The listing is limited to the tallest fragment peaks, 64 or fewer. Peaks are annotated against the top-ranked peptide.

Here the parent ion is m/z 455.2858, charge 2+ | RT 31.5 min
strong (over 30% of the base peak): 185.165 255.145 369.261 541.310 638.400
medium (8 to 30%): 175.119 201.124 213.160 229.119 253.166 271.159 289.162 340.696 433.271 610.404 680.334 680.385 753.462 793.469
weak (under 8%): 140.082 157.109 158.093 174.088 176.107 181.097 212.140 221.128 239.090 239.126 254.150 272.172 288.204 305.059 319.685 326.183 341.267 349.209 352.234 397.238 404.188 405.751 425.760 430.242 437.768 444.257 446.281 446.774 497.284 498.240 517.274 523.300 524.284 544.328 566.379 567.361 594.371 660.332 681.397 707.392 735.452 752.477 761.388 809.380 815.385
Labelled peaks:
157.11	y1-H2O
158.09	y1-NH3
175.12	y1
326.18	y3-NH3
430.24	y4
446.28	prec-H2O 2+
446.77	prec-NH3 2+
567.36	b5
638.40	y6-H2O
735.45	b7
753.46	y7
Call: RPLISPAR - 0.70; else RPLISAPR - 0.20
Measured neutral mass: 908.557 Da

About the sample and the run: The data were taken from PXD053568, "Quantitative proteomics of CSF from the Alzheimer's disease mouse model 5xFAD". Sample from Mus musculus. Conditions of this sample: material: cerebrospinal fluid. Cleavage enzyme: trypsin. Recorded with HCD fragmentation (instrument: Q Exactive HF).